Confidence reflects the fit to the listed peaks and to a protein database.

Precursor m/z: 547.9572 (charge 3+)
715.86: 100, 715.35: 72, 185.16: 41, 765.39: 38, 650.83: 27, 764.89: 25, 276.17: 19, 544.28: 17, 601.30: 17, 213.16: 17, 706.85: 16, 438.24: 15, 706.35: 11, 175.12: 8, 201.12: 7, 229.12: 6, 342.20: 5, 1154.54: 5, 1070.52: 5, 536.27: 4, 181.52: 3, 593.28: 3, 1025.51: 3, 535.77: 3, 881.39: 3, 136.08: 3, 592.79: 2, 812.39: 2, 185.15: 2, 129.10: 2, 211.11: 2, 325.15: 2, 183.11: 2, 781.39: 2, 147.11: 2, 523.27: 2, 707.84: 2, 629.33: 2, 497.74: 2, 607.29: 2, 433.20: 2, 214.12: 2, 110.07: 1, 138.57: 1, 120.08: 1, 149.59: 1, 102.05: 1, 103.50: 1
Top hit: IVEVNPDTNRVETR - almost certain, 99%
Modified residues: none | Calculated monoisotopic mass: 1640.8482 Da | Backbone bonds with an ion: 8 of 13 | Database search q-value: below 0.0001 | Protein match: Oxidoreductase, 2OG-Fe(II) oxygenase family protein (TGME49_290920, S8G8I7) | Species: Toxoplasma gondii | Precursor neutral mass: 1640.850 Da | Stretches of unproven order: P6-D7, T8-E12
Peak identities: {"y1 +R": 175.12, "y2 +T": 276.17, "y7(2+)": 438.24, "y9(2+) +PD": 544.28, "y10(2+) +N": 601.30, "y11(2+) +V": 650.83, "y12(2+) +E": 715.35, "y13(2+) +V": 764.89, "b2 +IV": 213.16, "b3 +E": 342.20, "y9-NH3": 1070.52, "y9-NH3(2+)": 535.77, "y10-NH3(2+)": 592.79, "y12-H2O(2+)": 706.35, "y12-NH3(2+)": 706.85, "a2": 185.16, "int. VE-CO": 201.12, "int. VE-H2O": 211.11, "int. VN": 214.12, "int. VE": 229.12, "imm E": 102.05, "y9-NH3(2+)+i": 536.27, "y12(2+)+i": 715.86, "y13(2+)+i": 765.39}

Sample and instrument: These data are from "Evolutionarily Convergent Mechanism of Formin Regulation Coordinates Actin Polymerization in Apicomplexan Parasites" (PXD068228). Taxonomy: Toxoplasma gondii ME49. The sample: strain: ME49; extract: in-gel tryptic digest. Enzymatic digestion was performed using trypsin. Analysis was carried out on Orbitrap Eclipse.